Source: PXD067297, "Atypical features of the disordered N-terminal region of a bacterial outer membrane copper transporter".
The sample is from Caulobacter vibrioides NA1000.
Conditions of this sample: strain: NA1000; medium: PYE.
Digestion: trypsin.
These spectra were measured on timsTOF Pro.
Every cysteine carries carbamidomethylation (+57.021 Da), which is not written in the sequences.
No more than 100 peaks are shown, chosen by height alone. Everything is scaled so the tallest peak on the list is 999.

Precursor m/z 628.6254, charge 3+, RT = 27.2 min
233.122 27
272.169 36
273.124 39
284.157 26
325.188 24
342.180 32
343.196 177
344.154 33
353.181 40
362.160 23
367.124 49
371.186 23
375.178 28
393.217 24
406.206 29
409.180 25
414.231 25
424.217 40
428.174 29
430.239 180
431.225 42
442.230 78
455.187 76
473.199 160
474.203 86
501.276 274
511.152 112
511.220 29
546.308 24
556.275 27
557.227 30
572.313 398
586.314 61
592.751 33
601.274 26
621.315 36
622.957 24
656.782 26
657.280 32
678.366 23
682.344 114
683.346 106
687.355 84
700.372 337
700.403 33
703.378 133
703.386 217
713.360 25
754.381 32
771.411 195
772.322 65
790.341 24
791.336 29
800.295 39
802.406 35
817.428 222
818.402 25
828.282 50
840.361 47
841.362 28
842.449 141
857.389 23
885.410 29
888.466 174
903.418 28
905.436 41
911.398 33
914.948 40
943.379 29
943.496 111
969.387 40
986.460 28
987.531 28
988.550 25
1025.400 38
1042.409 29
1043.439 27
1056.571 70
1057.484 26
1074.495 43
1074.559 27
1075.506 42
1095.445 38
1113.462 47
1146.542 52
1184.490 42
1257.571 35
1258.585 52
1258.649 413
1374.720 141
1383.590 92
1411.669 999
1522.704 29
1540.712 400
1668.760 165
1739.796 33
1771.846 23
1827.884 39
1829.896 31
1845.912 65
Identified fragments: y2 = 272.169 | y4 = 430.239 | y5 = 501.276 | y6 = 572.313 | y7 = 700.372 | y8 = 771.411 | y9 = 842.449 | y10 = 943.496 | y11 = 1056.571 | y14++ = 687.355 | y15 = 1540.712 | y16 = 1668.760 | y17 = 1739.796 | b4 = 344.154 | b5 = 511.152 | b8 = 828.282 | b10 = 1042.409 | b11 = 1113.462 | b12 = 1184.490 | b14 = 1383.590 | y7-NH3++ = 342.180 | y8-NH3 = 754.381 | y13-H2O = 1258.649 | y14-H2O++ = 678.366 | y15-H2O = 1522.704 | b10-NH3 = 1025.400 | b11-H2O = 1095.445 | a8 = 800.295 | p-NH3+++ = 622.957 | internal-PGYL = 431.225
Candidates:
- GSAQEPGYLTAAQAASAPR with a potassium ion in place of a proton (+37.956 Da) (unlocalised) - 90%
Source protein: TonB-dependent receptor (CCNA_01859, A0A0H3C8C8) | Position in protein: 248-266 | Organism: Caulobacter vibrioides | Precursor neutral mass: 1882.854 Da